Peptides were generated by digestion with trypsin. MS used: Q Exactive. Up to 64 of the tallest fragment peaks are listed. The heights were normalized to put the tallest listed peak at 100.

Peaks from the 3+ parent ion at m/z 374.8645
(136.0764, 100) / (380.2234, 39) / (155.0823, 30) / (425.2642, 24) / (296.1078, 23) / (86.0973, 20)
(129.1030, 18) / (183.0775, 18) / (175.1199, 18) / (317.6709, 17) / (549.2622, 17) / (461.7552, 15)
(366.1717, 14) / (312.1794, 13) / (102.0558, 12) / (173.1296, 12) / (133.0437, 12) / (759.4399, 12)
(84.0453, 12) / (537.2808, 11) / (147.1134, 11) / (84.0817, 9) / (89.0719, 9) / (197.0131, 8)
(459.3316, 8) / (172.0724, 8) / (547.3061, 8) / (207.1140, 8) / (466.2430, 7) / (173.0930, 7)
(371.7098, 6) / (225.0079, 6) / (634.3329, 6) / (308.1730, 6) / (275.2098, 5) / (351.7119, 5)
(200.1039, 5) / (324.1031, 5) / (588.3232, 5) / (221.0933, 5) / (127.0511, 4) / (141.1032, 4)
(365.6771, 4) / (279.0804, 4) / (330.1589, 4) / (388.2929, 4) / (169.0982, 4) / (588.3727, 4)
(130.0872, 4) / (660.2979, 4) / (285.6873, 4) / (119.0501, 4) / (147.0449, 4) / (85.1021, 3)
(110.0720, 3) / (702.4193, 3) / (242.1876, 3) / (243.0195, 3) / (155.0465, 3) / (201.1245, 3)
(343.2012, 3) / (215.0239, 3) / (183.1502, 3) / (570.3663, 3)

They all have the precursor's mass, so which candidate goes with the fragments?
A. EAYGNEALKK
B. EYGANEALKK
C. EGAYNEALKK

Candidate A, EAYGNEALKK. The b and y ions that match come to 10 for A, 7 for B and 7 for C.

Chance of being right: 99%
Identified fragments: E-H2O immonium (84.0453); K-NH3 immonium (84.0817); L/I immonium (86.0973); a1 (102.0558); y1-H2O (129.1030); y1-NH3 (130.0872); Y immonium (136.0764); y1 (147.1134); int GN (172.0724); a2 (173.0930); b2-H2O (183.0775); int YG (221.0933); int LK (242.1876); y2 (275.2098); y5-H2O++ (285.6873); y8+++ (308.1730); y6-NH3++ (343.2012); y6++ (351.7119); y7-NH3++ (371.7098); y7++ (380.2234); y3 (388.2929); y4 (459.3316); y8++ (461.7552); y5-H2O (570.3663); y5 (588.3727); y6 (702.4193); y7 (759.4399)